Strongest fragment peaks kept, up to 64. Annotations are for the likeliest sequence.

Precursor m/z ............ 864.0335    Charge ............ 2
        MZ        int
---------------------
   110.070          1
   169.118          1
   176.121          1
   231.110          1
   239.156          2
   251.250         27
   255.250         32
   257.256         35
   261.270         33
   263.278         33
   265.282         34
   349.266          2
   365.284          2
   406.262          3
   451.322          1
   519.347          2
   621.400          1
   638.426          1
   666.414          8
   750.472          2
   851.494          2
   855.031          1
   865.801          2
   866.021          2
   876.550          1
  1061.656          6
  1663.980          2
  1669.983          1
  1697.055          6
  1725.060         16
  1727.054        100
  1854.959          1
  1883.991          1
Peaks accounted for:
m/z 406.26: b1
m/z 451.32: y1
m/z 519.35: b2
m/z 638.43: a3
m/z 666.41: b3
m/z 750.47: y4
m/z 855.03: p-18^2
m/z 876.55: b5
m/z 1061.66: y7
m/z 1727.05: p
Rank 1: [TMTpro]-TLFPLTEAVK[TMTpro]
ID confidence: probable
Molecular formula: C69[13C]14H137N13[15N]4O21
Calculated mass: 1726.0526 Da
Matched intensity: 34%
Bond coverage: 6 of 9
Neutral mass: 1726.052 Da
Residues the ladder does not order: P4-L5, E7-V9

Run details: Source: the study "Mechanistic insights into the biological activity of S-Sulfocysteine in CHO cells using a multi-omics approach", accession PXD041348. The sample was taken from Cricetulus griseus. Sample conditions: run type: fraction series; strain: CHO-K1 GS; material: cells; extract: tryptic peptides, high pH reversed-phase fraction; fraction: fraction 4. Peptides were produced with trypsin as the protease. These spectra were measured on timsTOF Pro.